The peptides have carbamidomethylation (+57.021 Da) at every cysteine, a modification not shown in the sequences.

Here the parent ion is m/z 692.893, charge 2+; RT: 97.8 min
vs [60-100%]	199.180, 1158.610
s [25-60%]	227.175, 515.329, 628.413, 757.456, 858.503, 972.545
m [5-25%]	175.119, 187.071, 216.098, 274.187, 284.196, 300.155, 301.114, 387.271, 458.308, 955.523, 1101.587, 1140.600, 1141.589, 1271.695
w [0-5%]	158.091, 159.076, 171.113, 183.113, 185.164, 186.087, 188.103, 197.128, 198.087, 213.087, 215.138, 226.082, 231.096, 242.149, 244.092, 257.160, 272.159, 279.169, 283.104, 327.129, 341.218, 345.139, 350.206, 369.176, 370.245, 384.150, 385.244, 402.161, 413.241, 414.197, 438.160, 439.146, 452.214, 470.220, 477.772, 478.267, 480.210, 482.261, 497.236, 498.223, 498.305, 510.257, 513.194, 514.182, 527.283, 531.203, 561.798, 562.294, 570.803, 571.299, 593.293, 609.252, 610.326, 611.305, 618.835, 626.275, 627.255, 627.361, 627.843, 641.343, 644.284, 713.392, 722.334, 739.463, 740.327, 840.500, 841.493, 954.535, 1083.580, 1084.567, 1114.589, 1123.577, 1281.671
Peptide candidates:
1. LLGENTELGALVR (99%)
Modifications: none
Chemical formula: C60H105N17O20
Calculated monoisotopic mass: 1383.7722 Da
Intensity explained: 91%
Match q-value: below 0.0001
Source protein: Cytochrome c domain-containing protein (SPOA0039, Q5LLJ8)
Location: 298-310
Observed mass: 1383.771 Da
Order taken from the database: none
Ions assigned:
y1-NH3 158.09
int(GE-CO) 159.08
int(LG) 171.11
y1 175.12
int(GE) 187.07
int(NT-CO) 188.10
int(NT-H2O) 198.09
a2 199.18
int(TE-H2O) 213.09
int(NT) 216.10
int(EN-H2O) 226.08
b2 227.18
int(TE) 231.10
int(LGA) 242.15
int(EN) 244.09
y2-NH3 257.16
y2 274.19
int(GEN-H2O) 283.10
b3 284.20
int(LGE) 300.16
int(GEN) 301.11
int(ENT-H2O) 327.13
int(GALV) 341.22
int(ENT) 345.14
y3-NH3 370.25
a4 385.24
y3 387.27
int(GENT) 402.16
b4 413.24
int(LGEN) 414.20
y4 458.31
y9-H2O++ 477.77
y9-NH3++ 478.27
y5-NH3 498.31
b5-NH3 510.26
y5 515.33
b5 527.28
y11-H2O++ 570.80
y11-NH3++ 571.30
b6-NH3 611.31
y12-NH3++ 627.84
y6 628.41
y7 757.46
y8-H2O 840.50
y8 858.50
y9-H2O 954.54
y9-NH3 955.52
y9 972.55
y10-H2O 1083.58
y10-NH3 1084.57
y10 1101.59
y11-H2O 1140.60
y11-NH3 1141.59
y11 1158.61
y12 1271.70

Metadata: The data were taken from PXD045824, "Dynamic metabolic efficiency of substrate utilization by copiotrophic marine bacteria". Organisms in this study: Alteromonas macleodii and Ruegeria pomeroyi DSS-3. Sample details: strain: DSS-3; material: cells; medium: glucose + acetate. The peptides come from proteins digested with trypsin. The instrument used was Orbitrap Fusion.